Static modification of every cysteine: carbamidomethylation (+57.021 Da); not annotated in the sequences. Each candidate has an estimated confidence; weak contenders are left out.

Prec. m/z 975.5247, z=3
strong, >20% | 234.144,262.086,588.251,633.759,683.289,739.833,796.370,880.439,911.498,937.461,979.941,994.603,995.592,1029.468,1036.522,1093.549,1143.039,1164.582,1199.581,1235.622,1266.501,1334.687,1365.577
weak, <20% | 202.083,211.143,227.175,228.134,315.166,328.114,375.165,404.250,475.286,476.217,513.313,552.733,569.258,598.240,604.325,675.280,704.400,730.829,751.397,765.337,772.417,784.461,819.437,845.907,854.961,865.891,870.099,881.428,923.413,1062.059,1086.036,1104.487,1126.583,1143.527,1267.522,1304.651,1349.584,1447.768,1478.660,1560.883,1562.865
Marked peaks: 513.313 = y5 | 784.461 = y8 | 994.603 = y10 | 1562.865 = y15 | 202.083 = b2 | 315.166 = b3
Putative peptide: SNLIYPIFVTDVPDDIQPIASLPGIAR
Conf.: 0.50
Close rivals: none of these (0.50)

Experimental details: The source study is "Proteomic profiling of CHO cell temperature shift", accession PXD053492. The biological material was derived from Cricetulus griseus. Experimental condition: strain: CHO-K1 (monoclonal antibody producing); material: cells; medium: SFM-II; treatment: temperature shift to 31 °C. Cleaved with trypsin. The instrument in this experiment was Orbitrap Eclipse; ions were fragmented by HCD.